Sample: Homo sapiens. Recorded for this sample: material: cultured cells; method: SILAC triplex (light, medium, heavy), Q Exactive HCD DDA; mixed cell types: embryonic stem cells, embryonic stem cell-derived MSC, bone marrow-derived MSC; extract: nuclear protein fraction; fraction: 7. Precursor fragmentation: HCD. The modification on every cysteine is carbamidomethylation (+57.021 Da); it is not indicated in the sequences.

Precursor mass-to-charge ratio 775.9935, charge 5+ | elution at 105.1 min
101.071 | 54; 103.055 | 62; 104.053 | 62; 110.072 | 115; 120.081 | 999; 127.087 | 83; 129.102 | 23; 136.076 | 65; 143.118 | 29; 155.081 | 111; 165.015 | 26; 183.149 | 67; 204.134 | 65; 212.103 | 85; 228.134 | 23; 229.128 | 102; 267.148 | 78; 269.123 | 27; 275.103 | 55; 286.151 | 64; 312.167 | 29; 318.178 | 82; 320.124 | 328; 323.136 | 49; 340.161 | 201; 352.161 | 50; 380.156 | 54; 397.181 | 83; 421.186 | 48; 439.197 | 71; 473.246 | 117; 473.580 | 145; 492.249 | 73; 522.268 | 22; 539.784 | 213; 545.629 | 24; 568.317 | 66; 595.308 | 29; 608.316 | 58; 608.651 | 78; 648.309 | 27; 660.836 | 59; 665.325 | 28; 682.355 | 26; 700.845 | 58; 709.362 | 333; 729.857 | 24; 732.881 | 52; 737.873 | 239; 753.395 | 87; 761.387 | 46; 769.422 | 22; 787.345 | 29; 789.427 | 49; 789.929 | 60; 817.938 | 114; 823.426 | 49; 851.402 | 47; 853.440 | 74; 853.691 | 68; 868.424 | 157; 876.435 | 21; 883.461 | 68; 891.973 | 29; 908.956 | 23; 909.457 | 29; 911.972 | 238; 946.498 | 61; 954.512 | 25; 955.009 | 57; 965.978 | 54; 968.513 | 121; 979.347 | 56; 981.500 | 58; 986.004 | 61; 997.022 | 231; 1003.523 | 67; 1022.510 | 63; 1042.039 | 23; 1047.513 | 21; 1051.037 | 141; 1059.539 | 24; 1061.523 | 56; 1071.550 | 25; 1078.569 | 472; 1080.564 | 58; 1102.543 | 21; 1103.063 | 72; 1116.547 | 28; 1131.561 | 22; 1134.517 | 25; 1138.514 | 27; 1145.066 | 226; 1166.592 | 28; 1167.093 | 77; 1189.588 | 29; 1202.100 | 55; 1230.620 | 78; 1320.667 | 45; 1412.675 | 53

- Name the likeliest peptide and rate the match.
  * GDFFPPERPQQLPHGLGGIGMGLGPGGQPIDANHLNKG: 99%

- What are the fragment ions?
  imm(F) = 120.081; y10 = 1078.569; y14++ = 709.362; b3 = 320.124; y15++ = 737.873; b22++ = 1145.066; y10++ = 539.784; PGGQ internal = 340.161; y8 = 868.424; y14+++ isotope = 473.580; b20++ = 1051.037; y14+++ = 473.246; imm(H) = 110.072; GP internal = 155.081; y7 = 753.395; GPG internal = 212.103; GP-CO internal = 127.087; y3 = 318.178; y15+++ = 492.249; b30+++ = 1003.523; y5 = 568.317; y2 = 204.134; ER internal = 286.151; b19++ = 1022.510; imm(M) = 104.053; y13++ = 660.836; PERPQ internal = 608.316; y9 = 981.500; y14-NH3++ = 700.845; y10-NH3 = 1061.523; imm(Q) = 101.071; b18++ = 965.978; b12 = 1412.675; y8-NH3 = 851.402; y13 = 1320.667; b16++ isotope = 909.457; y11-NH3 = 1189.588; y11-NH3++ = 595.308; y6-NH3 = 665.325; b21++ = 1116.547; PIDANH internal = 648.309; GPGG internal = 269.123; y6 = 682.355; b20-H2O++ = 1042.039; b16++ = 908.956; LN internal = 228.134

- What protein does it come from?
  Heterogeneous nuclear ribonucleoprotein M (HNRNPM, P52272), residues 286 to 323.

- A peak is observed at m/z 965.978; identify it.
  The peak at m/z 965.978 is assigned to b18++, which represents the first 18 residues (GDFFPPERPQQLPHGLGG), charge 2+.